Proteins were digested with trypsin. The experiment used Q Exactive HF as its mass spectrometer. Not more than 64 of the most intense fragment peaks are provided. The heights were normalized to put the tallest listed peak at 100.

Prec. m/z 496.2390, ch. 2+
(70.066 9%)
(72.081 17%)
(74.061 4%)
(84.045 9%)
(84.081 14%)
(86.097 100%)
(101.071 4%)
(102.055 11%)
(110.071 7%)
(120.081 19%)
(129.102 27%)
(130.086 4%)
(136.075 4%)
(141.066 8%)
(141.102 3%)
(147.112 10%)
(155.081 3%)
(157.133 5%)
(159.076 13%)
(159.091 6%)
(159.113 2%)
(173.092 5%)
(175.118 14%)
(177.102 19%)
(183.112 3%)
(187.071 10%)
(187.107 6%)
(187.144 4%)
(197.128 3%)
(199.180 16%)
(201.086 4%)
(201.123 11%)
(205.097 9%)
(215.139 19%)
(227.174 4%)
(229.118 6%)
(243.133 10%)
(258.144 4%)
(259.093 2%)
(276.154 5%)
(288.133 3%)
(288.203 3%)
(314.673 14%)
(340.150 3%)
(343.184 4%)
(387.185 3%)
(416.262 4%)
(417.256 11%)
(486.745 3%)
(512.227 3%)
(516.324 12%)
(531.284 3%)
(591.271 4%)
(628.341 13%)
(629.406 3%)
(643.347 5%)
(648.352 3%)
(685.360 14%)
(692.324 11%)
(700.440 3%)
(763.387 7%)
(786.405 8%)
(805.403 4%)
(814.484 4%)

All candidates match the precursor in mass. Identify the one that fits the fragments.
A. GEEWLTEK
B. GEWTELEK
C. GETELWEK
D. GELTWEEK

Answer: D

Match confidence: 99%
Peak annotations:
T immonium	74.06
E-18 immonium	84.05
K-17 immonium	84.08
L/I immonium	86.10
E immonium	102.06
y1-18	129.10
y1-17	130.09
y1	147.11
a2	159.08
W immonium	159.09
b2	187.07
y2-18	258.14
y2	276.15
y3-18	387.19
y4	591.27
y5	692.32
y6	805.40
Looks chimeric with: GFTGPDQLR [z=2] - y1 175.12, b2 205.10, y2 288.20, y3 416.26, y4 531.28, y5 628.34, y6 685.36, y7 786.41